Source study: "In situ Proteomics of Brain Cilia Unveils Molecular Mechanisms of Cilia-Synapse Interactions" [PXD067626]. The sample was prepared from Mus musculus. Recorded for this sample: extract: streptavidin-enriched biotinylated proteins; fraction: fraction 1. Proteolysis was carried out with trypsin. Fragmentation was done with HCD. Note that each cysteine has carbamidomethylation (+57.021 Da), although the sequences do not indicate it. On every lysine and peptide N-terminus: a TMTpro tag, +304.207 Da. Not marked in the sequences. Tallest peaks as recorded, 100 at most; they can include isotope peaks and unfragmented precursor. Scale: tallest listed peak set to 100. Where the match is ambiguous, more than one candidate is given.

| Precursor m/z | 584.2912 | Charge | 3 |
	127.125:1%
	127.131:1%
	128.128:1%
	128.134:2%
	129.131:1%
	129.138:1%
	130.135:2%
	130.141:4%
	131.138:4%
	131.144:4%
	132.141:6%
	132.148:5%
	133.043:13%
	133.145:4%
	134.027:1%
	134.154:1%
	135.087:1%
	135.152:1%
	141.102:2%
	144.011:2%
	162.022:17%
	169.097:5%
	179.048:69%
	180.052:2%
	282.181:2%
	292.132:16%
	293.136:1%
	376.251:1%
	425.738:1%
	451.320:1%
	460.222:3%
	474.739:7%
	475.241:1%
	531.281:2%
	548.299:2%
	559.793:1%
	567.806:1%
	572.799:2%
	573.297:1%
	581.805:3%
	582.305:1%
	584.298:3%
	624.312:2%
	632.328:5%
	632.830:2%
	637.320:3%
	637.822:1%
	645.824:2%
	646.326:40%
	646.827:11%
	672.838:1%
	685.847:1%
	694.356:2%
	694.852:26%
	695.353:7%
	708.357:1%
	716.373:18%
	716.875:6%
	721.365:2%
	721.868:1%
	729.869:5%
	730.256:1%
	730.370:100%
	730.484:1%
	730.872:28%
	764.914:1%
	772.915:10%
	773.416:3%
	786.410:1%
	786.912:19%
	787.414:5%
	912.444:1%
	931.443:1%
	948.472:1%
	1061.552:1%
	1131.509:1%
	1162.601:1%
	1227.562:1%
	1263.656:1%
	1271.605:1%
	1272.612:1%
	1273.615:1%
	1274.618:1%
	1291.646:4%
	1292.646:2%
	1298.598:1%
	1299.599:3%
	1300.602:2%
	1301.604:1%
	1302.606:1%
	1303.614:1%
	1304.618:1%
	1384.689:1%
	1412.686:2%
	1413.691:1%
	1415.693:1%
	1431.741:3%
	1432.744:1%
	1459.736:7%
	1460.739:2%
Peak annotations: 179.05 = y1+; 292.13 = y2+; 460.22 = y4+; 376.25 = b1+; 548.30 = b3+; 948.47 = b6+; 474.74 = b6++; 1061.55 = b7+; 531.28 = b7++; 1162.60 = b8+; 581.81 = b8++; 1291.65 = b9+; 646.33 = b9++; 694.85 = b10++; 1459.74 = b11+; 730.37 = b11++; 786.91 = b12++; 931.44 = b6-NH3+; 572.80 = b8-H2O++; 1274.62 = b9-NH3+; 637.32 = b9-H2O++; 685.85 = b10-H2O++; 721.37 = b11-H2O++; 1263.66 = a9+; 1431.74 = a11+; 141.10 = PA-CO internal; 169.10 = PA internal; 282.18 = PAI internal; 133.04 = imm(C(cam)); 127.13 = reporter; 127.13 = reporter; 128.13 = reporter; 128.13 = reporter; 129.13 = reporter; 129.14 = reporter; 130.14 = reporter; 130.14 = reporter; 131.14 = reporter; 131.14 = reporter; 132.14 = reporter; 132.15 = reporter; 133.15 = reporter; 134.15 = reporter; 135.15 = reporter; 180.05 = y1+ iso1; 293.14 = y2+ iso1; 475.24 = b6++ iso1; 573.30 = b8-H2O++ iso1; 582.31 = b8++ iso1; 637.82 = b9-H2O++ iso1; 646.83 = b9++ iso1; 695.35 = b10++ iso1; 721.87 = b11-H2O++ iso1; 730.87 = b11++ iso1; 787.41 = b12++ iso1; 1292.65 = b9+ iso1; 1432.74 = a11+ iso1; 1460.74 = b11+ iso1
What it could be:
  AGDREDITEPAIC, very strong
PTMs: only the fixed ones | Elemental formula: C66[13C]7H120N18[15N]2O27S | Theoretical neutral mass: 1749.8528 Da | Matched intensity: 81% | Cleavages seen: 9 of 12 | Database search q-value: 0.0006 | From protein: Catenin beta-1 (Ctnnb1, Q02248) | Neutral mass: 1749.852 Da | Order not shown by the fragments: G2-D3, R4-D6